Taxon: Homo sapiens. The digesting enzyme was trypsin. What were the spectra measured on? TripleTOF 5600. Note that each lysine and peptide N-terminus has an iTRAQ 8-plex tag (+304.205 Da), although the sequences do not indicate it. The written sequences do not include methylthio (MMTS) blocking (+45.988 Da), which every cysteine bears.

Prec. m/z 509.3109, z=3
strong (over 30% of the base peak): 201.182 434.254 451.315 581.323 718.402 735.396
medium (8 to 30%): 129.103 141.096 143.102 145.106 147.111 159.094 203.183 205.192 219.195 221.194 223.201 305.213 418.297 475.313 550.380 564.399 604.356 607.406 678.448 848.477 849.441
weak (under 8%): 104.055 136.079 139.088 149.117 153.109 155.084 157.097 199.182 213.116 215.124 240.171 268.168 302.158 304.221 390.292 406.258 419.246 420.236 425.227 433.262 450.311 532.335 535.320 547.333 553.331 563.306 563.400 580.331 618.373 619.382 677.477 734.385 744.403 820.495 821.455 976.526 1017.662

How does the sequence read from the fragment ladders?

Since the precursor at m/z 509.3109 has charge 3+, its neutral mass is 1524.911 Da.

y ions, from the C-terminus, starting at water plus a proton (19.018):
y1 451.315: +432.297 = K(+304.21)
y2 550.380: +99.065 = V
y3 607.406: +57.026 = G
y4 678.448: +71.042 = A
From the last y ion to the whole peptide (MH+): 847.47 = a gap, left open

From a start of one proton (1.007), the b ions read from the N-terminal end:
b1 434.254: +433.247 = E with the terminal +304.21
b2 581.323: +147.069 = F
b4 735.396: +154.073 = a gap, perhaps G + P
b5 848.477: +113.081 = L/I
b? 976.526: +128.049 = a gap, perhaps Q, or A + G
Final b -> MH+ less water: 531.38 = a gap, perhaps K(+304.21) + V

These singly charged ions give only part of the sequence: EF[154.073]LAGVK. L stands for leucine or isoleucine, which have the same mass.

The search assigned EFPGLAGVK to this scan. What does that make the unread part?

Gap 154.073 -> PG (154.074)
The peptide's calculated mass is 1524.913 Da.

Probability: 0.99
Ions assigned:
- y1, 451.315
- y2, 550.380
- y3, 607.406
- y4, 678.448
- b1, 434.254
- b2, 581.323
- b4, 735.396
- b5, 848.477
- b7, 976.526
- b2-H2O, 563.306
- a1, 406.258
- a2, 553.331
- cleaved tag, 305.213